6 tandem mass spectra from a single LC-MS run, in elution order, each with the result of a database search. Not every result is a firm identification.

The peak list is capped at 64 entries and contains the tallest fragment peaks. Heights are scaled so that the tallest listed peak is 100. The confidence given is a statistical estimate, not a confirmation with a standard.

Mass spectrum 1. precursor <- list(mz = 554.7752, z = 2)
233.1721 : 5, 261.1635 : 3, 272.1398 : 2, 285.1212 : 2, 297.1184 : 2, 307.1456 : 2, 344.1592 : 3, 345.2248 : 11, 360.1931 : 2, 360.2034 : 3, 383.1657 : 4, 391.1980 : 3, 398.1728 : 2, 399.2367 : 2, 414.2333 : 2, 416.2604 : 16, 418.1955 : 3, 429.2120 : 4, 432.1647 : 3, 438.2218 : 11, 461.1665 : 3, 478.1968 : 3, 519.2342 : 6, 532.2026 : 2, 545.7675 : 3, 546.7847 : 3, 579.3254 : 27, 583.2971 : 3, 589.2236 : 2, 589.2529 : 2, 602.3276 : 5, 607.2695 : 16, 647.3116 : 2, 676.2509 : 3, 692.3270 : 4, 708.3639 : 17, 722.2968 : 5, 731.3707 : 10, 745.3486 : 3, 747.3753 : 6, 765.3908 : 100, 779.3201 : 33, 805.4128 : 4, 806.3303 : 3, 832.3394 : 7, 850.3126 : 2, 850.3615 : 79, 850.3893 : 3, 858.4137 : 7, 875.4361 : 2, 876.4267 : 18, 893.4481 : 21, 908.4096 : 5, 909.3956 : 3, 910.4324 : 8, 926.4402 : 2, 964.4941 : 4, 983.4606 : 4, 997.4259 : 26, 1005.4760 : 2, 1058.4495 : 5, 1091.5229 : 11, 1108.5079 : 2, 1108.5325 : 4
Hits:
- SGAQGEYAGLR [99%]
Chemical formula: C46H73N15O17
Calculated mass: 1107.5309 Da
Mass error: +4.5 ppm
Backbone bonds with an ion: 7 of 10
Observed mass: 1107.536 Da
Matched peaks: 344.1592 -> b4, 345.2248 -> y3, 383.1657 -> b5-H2O, 399.2367 -> y4-NH3, 416.2604 -> y4, 438.2218 -> y8-H2O²⁺, 478.1968 -> internal QGEY, 545.7675 -> prec-H2O²⁺, 579.3254 -> y5, 676.2509 -> b7-NH3, 708.3639 -> y6, 747.3753 -> y7-H2O, 765.3908 -> y7, 875.4361 -> y8-H2O, 876.4267 -> y8-NH3, 893.4481 -> y8, 964.4941 -> y9, 1108.5325 -> prec

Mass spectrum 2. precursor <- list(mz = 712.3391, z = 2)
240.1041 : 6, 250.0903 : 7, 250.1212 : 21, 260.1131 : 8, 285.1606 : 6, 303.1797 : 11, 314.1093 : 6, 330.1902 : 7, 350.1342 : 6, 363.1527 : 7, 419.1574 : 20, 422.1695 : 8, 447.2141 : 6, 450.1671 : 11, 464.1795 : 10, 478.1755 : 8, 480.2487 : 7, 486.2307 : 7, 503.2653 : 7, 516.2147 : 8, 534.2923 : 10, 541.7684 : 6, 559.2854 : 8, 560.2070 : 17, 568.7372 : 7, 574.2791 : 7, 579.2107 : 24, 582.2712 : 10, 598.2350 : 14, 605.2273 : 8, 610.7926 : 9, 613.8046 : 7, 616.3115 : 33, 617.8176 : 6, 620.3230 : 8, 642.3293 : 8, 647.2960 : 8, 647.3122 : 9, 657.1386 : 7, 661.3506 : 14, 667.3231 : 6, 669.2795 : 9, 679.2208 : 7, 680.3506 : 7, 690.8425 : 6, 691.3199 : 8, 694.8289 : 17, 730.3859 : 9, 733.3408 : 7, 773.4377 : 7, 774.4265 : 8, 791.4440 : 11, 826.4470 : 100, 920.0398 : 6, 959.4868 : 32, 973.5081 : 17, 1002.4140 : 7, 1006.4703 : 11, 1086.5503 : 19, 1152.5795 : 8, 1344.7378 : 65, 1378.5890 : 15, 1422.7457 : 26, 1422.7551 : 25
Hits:
- STM[Oxidation]NFPIGGPTER with an M+1 precursor [65%]
- something else [35%]
Observed mass: 1422.664 Da (M+1 peak)
Matched peaks: 422.1695 -> a4, 450.1671 -> b4, 559.2854 -> y5, 616.3115 -> y6, 826.4470 -> y8, 973.5081 -> y9

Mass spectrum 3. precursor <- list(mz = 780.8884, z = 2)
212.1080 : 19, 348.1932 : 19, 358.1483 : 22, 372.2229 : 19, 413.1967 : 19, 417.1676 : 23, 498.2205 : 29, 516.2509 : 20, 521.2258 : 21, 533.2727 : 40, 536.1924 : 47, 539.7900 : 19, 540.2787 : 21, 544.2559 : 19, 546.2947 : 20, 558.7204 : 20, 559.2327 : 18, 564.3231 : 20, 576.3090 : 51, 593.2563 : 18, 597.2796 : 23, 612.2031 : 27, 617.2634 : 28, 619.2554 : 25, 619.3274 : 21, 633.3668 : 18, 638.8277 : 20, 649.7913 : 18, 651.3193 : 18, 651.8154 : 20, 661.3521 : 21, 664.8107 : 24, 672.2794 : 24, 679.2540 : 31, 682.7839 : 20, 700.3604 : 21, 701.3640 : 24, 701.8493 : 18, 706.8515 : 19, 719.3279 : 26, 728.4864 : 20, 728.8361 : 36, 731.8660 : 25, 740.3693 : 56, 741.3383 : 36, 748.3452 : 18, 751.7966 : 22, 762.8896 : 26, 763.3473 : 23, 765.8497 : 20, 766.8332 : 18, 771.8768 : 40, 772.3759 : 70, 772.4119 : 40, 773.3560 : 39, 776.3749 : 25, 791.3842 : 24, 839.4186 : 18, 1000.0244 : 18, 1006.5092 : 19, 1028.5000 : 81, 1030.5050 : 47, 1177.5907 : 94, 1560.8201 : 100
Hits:
- ANTFVGEAAGVD[Carbamidomethyl]PQK [30%]
- something else [70%]
Observed mass: 1559.762 Da
Matched peaks: 372.2229 -> y3, 516.2509 -> b5-NH3, 533.2727 -> b5, 700.3604 -> y6, 719.3279 -> b7, 771.8768 -> prec-H2O²⁺, 772.3759 -> prec-NH3²⁺, 773.3560 -> b8-NH3, 1028.5000 -> y10

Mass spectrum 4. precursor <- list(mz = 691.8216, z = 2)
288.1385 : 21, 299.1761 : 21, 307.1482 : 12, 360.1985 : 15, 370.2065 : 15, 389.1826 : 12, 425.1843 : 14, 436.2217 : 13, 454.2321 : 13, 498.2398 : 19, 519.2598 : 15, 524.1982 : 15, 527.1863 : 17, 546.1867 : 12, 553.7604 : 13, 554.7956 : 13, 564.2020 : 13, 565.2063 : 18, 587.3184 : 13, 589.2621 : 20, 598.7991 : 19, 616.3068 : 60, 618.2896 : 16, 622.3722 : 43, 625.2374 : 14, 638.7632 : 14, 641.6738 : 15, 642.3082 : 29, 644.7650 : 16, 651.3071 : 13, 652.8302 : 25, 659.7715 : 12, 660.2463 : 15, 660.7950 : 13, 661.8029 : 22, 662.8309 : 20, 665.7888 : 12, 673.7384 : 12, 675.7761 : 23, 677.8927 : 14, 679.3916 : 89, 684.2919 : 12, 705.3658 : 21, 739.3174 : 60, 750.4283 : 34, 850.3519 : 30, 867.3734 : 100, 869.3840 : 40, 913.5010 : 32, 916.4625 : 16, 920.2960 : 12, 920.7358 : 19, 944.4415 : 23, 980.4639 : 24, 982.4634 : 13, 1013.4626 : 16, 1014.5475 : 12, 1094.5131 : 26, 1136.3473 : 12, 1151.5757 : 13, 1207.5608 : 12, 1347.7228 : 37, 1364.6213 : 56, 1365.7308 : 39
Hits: unknown
Observed mass: 1381.629 Da

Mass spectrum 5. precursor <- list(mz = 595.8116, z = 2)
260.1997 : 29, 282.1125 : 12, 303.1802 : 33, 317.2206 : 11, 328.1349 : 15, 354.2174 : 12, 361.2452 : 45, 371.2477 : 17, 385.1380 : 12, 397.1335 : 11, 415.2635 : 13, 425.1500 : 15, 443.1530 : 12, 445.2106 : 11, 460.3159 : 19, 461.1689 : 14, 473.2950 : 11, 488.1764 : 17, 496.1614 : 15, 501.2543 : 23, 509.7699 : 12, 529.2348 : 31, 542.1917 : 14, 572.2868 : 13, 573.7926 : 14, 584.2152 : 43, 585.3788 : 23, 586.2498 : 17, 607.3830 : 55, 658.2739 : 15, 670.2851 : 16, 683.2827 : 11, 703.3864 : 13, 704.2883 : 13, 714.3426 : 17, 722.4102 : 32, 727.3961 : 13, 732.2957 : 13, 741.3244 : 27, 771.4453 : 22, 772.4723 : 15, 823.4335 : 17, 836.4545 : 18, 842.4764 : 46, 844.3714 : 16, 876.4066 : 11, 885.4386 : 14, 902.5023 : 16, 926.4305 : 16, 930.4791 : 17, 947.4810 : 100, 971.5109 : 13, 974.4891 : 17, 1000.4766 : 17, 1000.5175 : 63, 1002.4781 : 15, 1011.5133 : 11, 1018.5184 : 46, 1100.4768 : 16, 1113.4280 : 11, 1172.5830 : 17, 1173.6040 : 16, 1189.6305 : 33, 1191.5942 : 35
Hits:
- TAAE[Dehydrated]NDFVTLK [90%]
Chemical formula: C53H83N13O18
Calculated mass: 1189.5979 Da
Mass error: +9.0 ppm
Backbone bonds with an ion: 8 of 10
Source protein: Keratin, type II cytoskeletal 2 epidermal (KRT2, P35908)
Taxon: Homo sapiens
Observed mass: 1189.609 Da
Matched peaks: 260.1997 -> y2, 361.2452 -> y3, 460.3159 -> y4, 488.1764 -> internal E[Dehydrated]NDF, 501.2543 -> y9-NH3²⁺, 509.7699 -> y9²⁺, 607.3830 -> y5, 722.4102 -> y6, 836.4545 -> y7, 947.4810 -> y8, 1000.5175 -> y9-H2O, 1018.5184 -> y9

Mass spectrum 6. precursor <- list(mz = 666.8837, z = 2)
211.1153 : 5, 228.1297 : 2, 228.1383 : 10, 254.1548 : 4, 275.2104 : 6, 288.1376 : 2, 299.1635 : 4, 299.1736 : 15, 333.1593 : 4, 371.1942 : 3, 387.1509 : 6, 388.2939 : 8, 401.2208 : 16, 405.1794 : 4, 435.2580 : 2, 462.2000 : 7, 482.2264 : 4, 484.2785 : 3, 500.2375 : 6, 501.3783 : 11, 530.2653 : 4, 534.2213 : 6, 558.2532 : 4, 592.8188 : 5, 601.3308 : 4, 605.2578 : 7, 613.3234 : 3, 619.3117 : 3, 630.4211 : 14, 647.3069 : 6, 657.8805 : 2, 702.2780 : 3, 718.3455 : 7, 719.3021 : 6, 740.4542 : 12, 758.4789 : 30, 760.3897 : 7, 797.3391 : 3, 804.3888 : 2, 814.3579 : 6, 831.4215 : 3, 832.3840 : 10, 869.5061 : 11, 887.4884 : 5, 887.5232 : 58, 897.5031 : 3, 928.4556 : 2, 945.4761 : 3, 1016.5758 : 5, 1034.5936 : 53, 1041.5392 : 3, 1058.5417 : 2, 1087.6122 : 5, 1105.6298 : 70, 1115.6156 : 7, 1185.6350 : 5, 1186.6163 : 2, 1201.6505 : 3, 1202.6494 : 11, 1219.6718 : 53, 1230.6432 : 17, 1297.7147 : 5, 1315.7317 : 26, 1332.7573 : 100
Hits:
- IGEQM[Oxidation]EKILKK [35%]
- something else [65%]
Observed mass: 1331.753 Da
Matched peaks: 275.2104 -> y2, 388.2939 -> y3, 405.1794 -> internal M[Oxidation]EK, 501.3783 -> y4, 601.3308 -> y10-H2O²⁺, 657.8805 -> prec-H2O²⁺, 832.3840 -> b7, 887.5232 -> y7-H2O, 928.4556 -> b8-NH3, 945.4761 -> b8, 1016.5758 -> y8-NH3, 1041.5392 -> b9-NH3, 1058.5417 -> b9, 1201.6505 -> y10-H2O, 1202.6494 -> y10-NH3, 1219.6718 -> y10, 1332.7573 -> prec

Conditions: Enzymatic digestion was performed using trypsin. The spectra were recorded on timsTOF Pro.